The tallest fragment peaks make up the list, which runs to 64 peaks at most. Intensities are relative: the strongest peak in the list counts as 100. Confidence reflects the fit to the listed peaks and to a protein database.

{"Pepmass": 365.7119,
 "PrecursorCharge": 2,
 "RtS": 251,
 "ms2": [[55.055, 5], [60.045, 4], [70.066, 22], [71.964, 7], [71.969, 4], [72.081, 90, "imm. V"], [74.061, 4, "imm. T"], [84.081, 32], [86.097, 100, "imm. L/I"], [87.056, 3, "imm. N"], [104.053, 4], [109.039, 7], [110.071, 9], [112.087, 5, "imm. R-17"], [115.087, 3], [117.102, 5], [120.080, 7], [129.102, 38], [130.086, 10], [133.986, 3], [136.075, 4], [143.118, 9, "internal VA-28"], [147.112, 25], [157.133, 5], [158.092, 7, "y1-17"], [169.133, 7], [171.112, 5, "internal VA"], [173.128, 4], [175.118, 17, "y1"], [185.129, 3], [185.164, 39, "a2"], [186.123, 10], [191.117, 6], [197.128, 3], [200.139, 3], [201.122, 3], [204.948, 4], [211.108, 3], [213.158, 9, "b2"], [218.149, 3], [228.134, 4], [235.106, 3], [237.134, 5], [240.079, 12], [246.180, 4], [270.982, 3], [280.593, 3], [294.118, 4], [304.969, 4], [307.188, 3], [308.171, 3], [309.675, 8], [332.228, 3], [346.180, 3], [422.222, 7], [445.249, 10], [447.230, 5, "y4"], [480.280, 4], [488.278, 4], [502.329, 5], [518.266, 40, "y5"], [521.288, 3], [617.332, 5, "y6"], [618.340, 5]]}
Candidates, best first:
  LVANTGR [98%]
Modifications: none | Chemical formula: C30H55N11O10 | Theoretical neutral mass: 729.4133 Da | Precursor error: -5.6 ppm | Share of listed intensity explained: 50% | Backbone bonds with an ion: 4 of 6 | Protein: Putative HIT-like protein (NITMOv2_0845, A0A0K2G8L1) | Protein's organism: Nitrospira moscoviensis | Precursor neutral mass: 729.409 Da

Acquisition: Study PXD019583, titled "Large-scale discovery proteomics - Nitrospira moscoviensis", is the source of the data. The sample was sourced from Nitrospira moscoviensis. Sample details: run type: fraction series; strain: M-1; genome: NZ_CP011801.1; material: cells; medium: NOB mineral salts medium with nitrite; setting: membrane bioreactor, steady state; extract: soluble protein fraction, high pH reversed-phase fractionated; fraction: high pH fraction 2. Cleavage enzyme: trypsin. The measurements were made on Q Exactive.